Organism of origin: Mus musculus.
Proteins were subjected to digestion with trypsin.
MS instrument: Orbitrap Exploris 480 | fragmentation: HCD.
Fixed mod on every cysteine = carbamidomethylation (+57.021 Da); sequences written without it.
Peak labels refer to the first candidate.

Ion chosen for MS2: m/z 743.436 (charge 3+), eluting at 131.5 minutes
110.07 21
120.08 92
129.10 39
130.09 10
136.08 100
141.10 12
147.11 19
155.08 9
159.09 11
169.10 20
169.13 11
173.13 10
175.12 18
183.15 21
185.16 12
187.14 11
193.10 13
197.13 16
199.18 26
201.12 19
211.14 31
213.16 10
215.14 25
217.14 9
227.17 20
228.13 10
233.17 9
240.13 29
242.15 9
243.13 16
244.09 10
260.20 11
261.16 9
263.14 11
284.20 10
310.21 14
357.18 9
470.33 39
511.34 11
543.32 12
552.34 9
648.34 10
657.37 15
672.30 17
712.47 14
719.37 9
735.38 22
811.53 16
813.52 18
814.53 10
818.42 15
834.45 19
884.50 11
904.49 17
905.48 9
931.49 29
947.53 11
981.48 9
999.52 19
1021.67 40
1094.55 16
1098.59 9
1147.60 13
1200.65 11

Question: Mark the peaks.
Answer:
ion	m/z
y1 +K	147.11
y2 +I	260.20
y3++ +L	187.14
y4 +P	470.33
y6 +IE	712.47
y7 +V	811.53
y9 +PL	1021.67
y9++	511.34
b2 +IL	227.17
b3 +G	284.20
b8	931.49
b9 +Y	1094.55
y1-H2O	129.10
y1-NH3	130.09
a2	199.18
internal LP-CO	183.15
internal LV-CO	185.16
internal LP	211.14
internal LV	213.16
internal IE-CO	215.14
internal IE	243.13
internal PLV	310.21
internal PLVIE	552.34
immonium F	120.08
immonium Y	136.08

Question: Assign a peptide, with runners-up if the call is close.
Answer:
1) ILGKDFEQYLPLVIEPLIK (prob. 99%)

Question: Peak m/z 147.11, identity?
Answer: Ion: y1. m/z: 147.11. Corresponds to the last residue (K), charge 1+.

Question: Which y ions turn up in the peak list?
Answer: y1, y2, y3, y4, y6, y7 and y9.

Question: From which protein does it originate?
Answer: Ran-binding protein 6 (Ranbp6, Q8BIV3), residues 622 to 640.